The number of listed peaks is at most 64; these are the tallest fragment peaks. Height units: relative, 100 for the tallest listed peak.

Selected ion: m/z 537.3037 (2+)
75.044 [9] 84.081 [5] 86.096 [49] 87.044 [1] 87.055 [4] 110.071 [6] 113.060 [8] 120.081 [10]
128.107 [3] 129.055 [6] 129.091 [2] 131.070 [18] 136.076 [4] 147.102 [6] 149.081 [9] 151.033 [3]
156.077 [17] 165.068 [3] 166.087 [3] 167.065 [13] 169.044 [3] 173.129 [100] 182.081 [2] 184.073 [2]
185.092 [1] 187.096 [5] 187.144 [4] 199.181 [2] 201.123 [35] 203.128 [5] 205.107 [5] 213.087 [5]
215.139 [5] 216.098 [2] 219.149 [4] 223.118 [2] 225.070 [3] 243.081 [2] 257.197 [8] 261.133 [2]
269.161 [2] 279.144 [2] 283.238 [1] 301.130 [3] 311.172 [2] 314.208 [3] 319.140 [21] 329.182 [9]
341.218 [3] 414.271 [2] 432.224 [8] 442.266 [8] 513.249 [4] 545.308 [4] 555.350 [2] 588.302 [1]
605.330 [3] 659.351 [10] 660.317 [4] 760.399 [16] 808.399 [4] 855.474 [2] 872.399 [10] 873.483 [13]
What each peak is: 86.096 [imm L/I], 87.055 [imm N], 110.071 [imm H], 136.076 [imm Y], 156.077 [y(1)], 173.129 [a(2)], 187.144 [internal-IT-CO], 201.123 [b(2)], 215.139 [internal-IT], 216.098 [internal-TN], 301.130 [y(2)-H2O], 311.172 [internal-ITN-H2O], 314.208 [b(3)], 319.140 [y(2)], 329.182 [internal-ITN], 341.218 [internal-NLL], 432.224 [y(3)], 442.266 [internal-IITN], 545.308 [y(4)], 659.351 [y(5)], 760.399 [y(6)], 855.474 [y(7)-H2O], 873.483 [y(7)]
Candidate sequences:
1. SIITNLLYH (99%)
Monoisotopic mass: 1072.5917 Da | Precursor mass error: +1.1 ppm | Bond coverage: 7 of 8 | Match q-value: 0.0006

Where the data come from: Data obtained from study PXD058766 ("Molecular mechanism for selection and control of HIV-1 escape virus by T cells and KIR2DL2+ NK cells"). The study covers Homo sapiens and Human immunodeficiency virus 1. Experimental condition: strain: CD4.221-C*12:02; material: B lymphoblastoid cells; treatment: HIV-1 NL4-3 PolV472A infection; genotype: virus Pol V472A mutant; time: 3 days post infection; extract: HLA class I peptides (W6/32 immunoprecipitation); fraction: even fraction pool. Enzyme field: none; sample not digested. Tandem mass spectra were obtained on Q Exactive HF.